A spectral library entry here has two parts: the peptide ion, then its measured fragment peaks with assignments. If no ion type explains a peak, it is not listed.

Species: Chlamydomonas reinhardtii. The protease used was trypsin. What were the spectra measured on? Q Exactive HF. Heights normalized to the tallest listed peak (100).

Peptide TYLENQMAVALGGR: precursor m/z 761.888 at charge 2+
  mz:102.0553 ab:1 <imm E>
  mz:136.0758 ab:7 <imm Y>
  mz:175.1193 ab:17 <y1>
  mz:228.1354 ab:4 <int. LGG>
  mz:237.1228 ab:18 <a2>
  mz:265.1179 ab:14 <b2>
  mz:289.1610 ab:6 <y3>
  mz:473.2821 ab:25 <y5>
  mz:643.3892 ab:35 <y7>
  mz:774.4250 ab:58 <y8>
  mz:1016.5246 ab:46 <y10>
  mz:1145.5717 ab:100 <y11>
Confidence: 99%

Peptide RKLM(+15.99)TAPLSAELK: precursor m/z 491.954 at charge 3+
  mz:129.1023 ab:14 <y1-H2O>
  mz:130.0865 ab:4 <y1-NH3>
  mz:147.1128 ab:6 <y1>
  mz:260.1964 ab:5 <y2>
  mz:350.2022 ab:6 <b6-H2O++>
  mz:460.2766 ab:3 <y4>
  mz:481.3229 ab:5 <b4-CH4SO>
  mz:486.2705 ab:5 <precursor-NH3+++>
  mz:498.2571 ab:19 <int. PLSAE>
  mz:545.3169 ab:6 <b4>
  mz:547.3109 ab:23 <y5>
  mz:611.3397 ab:13 <int. PLSAEL>
  mz:628.3577 ab:4 <b5-H2O>
  mz:660.3856 ab:18 <y6>
  mz:689.4127 ab:20 <a6>
  mz:717.4095 ab:7 <b6>
  mz:757.4468 ab:100 <y7>
Confidence: 99%